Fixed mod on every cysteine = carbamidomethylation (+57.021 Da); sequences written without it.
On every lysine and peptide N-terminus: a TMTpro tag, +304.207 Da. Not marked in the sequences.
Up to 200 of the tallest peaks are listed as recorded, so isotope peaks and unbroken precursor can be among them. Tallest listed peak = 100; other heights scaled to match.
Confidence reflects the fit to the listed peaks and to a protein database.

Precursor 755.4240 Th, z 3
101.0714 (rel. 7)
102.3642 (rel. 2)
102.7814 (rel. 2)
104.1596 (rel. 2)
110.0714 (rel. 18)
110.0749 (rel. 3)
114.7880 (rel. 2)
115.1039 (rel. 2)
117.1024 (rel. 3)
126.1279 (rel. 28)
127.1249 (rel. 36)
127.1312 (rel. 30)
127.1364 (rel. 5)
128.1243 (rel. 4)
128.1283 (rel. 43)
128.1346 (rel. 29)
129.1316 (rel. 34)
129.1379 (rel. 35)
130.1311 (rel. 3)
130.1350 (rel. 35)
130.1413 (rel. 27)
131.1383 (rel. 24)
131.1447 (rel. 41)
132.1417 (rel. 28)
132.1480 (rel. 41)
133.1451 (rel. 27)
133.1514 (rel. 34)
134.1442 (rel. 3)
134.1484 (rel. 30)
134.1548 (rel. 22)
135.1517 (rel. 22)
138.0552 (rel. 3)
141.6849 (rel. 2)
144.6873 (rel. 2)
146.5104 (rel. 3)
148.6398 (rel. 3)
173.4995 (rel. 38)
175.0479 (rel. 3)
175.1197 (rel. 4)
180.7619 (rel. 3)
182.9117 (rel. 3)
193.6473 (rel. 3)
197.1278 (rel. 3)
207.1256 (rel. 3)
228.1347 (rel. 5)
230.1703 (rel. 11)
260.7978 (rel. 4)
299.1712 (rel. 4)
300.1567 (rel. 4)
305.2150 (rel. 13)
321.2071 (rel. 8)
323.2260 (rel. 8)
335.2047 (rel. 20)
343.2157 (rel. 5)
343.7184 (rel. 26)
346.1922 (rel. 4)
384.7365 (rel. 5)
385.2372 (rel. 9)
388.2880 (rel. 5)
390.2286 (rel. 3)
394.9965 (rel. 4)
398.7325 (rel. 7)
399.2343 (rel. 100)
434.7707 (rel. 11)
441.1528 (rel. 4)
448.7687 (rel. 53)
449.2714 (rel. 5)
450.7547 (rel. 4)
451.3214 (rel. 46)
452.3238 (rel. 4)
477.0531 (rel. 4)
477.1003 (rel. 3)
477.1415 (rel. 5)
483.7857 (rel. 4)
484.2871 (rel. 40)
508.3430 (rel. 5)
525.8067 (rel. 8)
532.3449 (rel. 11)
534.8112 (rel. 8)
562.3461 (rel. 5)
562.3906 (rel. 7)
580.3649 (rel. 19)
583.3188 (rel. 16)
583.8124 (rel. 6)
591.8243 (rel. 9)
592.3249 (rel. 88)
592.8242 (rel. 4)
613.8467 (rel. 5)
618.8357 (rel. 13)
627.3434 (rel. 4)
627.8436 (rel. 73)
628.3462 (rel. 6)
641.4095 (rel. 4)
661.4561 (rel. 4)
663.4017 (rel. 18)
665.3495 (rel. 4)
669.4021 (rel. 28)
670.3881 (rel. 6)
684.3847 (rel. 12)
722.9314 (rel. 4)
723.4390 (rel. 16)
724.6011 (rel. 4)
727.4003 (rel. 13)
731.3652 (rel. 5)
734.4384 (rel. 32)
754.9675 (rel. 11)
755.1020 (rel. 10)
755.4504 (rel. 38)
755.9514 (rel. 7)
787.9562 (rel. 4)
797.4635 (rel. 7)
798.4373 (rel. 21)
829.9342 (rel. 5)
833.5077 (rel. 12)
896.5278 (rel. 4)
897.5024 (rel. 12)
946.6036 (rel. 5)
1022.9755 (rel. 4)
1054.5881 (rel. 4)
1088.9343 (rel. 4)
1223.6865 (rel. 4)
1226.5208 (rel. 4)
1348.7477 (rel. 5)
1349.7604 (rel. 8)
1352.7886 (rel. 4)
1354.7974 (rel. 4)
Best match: GLGHQVATDALVAM[+15.9949]EK
Confidence: secure
Modified residues: oxidation on M14 | Formula: C86[13C]14H168N22[15N]4O30S | Matched intensity: 76% | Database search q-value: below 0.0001 | Taxon: Mus musculus
Explained peaks: 399.2343 -> b5^2+; 592.3249 -> b9^2+; 627.8436 -> b10^2+; 448.7687 -> b6^2+; 451.3214 -> y1; 128.1283 -> tag reporter; 132.1480 -> tag reporter; 131.1447 -> tag reporter; 484.2871 -> b7^2+; 127.1249 -> tag reporter; 130.1350 -> tag reporter; 129.1379 -> tag reporter; 133.1514 -> tag reporter; 129.1316 -> tag reporter; 734.4384 -> y4-CH4SO; 134.1484 -> tag reporter; 127.1312 -> tag reporter; 128.1346 -> tag reporter; 132.1417 -> tag reporter; 669.4021 -> b4; 126.1279 -> tag reporter; 130.1413 -> tag reporter; 133.1451 -> tag reporter; 131.1383 -> tag reporter; 134.1548 -> tag reporter; 135.1517 -> tag reporter; 798.4373 -> y4; 335.2047 -> b4^2+; 580.3649 -> y2; 663.4017 -> y3-CH4SO; 110.0714 -> immonium H; 583.3188 -> b9-H2O^2+; 618.8357 -> b10-H2O^2+; 305.2150 -> cleaved tag; 727.4003 -> y3; 833.5077 -> y5-CH4SO; 684.3847 -> b11^2+; 897.5024 -> y5; 532.3449 -> b3; 1349.7604 -> b11-H2O; 534.8112 -> b8^2+; 525.8067 -> b8-H2O^2+; 797.4635 -> b5; 101.0714 -> immonium Q; 583.8124 -> b9-NH3^2+; 628.3462 -> b10^2+ iso1; 228.1347 -> internal QV; 127.1364 -> tag reporter; 449.2714 -> b6^2+ iso1; 452.3238 -> y1 iso1; 641.4095 -> a4; 592.8242 -> b9^2+ iso1; 896.5278 -> b6; 299.1712 -> internal QVA; 128.1243 -> tag reporter; 300.1567 -> internal DAL; 390.2286 -> b5-H2O^2+; 130.1311 -> tag reporter; 134.1442 -> tag reporter

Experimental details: Species of origin: Mus musculus. The study tests whether the microbial metabolite imidazole propionate (ImP) drives atherosclerosis through the imidazoline-1 receptor in myeloid cells. Mouse bone marrow-derived macrophages and embryonic fibroblasts were treated in vitro with or without ImP (10 µM), with or without the receptor antagonist AGN192403, for 3 h, then analysed by proteomics and phosphoproteomics. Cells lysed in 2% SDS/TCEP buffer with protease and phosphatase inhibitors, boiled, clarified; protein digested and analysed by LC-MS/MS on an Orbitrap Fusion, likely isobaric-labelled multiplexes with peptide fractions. Proteins were proteolysed with trypsin. Fragment spectra were generated by HCD and measured on Orbitrap Fusion.